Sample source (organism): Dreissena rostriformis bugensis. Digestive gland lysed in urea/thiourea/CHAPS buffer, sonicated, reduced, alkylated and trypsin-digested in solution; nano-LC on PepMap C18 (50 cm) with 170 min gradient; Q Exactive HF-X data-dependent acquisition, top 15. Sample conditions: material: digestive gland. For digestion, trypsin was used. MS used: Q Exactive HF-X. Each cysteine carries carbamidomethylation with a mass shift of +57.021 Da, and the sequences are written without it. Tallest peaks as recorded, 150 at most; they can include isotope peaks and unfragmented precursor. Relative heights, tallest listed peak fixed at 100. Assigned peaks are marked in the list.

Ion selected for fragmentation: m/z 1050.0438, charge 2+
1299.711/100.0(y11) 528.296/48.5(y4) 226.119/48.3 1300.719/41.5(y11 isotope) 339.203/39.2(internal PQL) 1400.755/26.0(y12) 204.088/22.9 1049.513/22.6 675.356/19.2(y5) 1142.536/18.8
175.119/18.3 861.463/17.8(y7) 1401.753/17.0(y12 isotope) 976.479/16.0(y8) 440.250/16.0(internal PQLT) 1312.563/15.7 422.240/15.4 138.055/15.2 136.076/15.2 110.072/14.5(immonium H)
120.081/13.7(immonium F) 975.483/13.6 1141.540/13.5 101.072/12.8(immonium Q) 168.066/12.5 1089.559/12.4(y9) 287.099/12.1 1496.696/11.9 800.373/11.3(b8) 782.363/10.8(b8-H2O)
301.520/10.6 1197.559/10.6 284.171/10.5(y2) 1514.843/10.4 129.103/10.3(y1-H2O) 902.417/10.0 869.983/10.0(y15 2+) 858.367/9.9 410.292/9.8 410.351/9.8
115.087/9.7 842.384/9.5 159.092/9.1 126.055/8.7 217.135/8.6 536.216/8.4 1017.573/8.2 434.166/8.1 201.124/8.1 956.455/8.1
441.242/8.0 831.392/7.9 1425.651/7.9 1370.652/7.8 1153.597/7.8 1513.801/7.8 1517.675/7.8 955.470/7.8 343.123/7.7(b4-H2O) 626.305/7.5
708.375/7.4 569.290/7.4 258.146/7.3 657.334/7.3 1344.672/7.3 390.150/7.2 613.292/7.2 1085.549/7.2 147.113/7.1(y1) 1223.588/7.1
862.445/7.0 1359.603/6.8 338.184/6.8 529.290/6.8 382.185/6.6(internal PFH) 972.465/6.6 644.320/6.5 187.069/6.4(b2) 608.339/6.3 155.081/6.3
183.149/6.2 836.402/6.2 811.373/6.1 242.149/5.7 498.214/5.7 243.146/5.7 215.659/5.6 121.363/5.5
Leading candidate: ADSSPQLTPIIDSVFPFHK - 99%
Elemental formula: C97H147N23O29
Monoisotopic mass: 2098.0735 Da
Precursor error: -0.2 ppm
Explained intensity: 42%
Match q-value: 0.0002
Source protein: Enoyl reductase (ER) domain-containing protein (DPMN_055697, A0A9D4CS32)
Protein positions: 296-314
Order not shown by the fragments: A1-D2, P5-L7, P9-I10, S13-V14, P16-F17